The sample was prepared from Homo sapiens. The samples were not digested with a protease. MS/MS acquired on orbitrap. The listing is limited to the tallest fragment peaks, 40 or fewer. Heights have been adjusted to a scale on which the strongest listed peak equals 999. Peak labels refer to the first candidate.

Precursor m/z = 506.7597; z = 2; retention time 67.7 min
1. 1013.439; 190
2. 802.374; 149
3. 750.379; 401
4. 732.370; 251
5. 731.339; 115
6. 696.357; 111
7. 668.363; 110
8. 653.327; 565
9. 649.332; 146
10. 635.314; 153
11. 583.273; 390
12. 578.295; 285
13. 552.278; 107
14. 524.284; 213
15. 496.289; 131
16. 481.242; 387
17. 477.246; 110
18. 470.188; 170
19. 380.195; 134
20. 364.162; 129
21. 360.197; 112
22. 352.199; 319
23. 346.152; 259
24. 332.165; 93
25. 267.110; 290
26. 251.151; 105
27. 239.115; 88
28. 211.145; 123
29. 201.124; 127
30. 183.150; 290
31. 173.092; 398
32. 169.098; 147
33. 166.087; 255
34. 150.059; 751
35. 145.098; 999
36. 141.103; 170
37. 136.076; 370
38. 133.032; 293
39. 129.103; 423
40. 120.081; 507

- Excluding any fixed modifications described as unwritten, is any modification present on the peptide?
  Nope.

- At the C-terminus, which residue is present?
  The residue is methionine (M).

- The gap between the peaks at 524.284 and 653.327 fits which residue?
  The two peaks differ by 129.043; this matches glutamate (E), residue mass 129.043.

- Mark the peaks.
  150.059 y1, 360.197 y3, 173.092 b2, 524.284 b5, 653.327 b6, 750.379 b7, 635.314 b6-H2O, 732.370 b7-H2O, 145.098 a2, 496.289 a5, 346.152 internal HEP-H2O, 352.199 internal TLH, 364.162 internal HEP, 380.195 internal LHE, 477.246 internal LHEP, 481.242 internal TLHE

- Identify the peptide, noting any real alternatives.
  {"TATLHEPIM": 0.99}

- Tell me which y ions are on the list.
  y1 and y3.

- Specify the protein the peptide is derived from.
  GTPase-activating protein and VPS9 domain-containing protein 1 (GAPVD1, Q14C86), residues 197 to 205.

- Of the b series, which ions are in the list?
  b2, b5, b6 and b7.

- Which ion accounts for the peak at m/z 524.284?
  m/z: 524.284 | Ion: b5 | Description: the first 5 residues (TATLH), charge 1+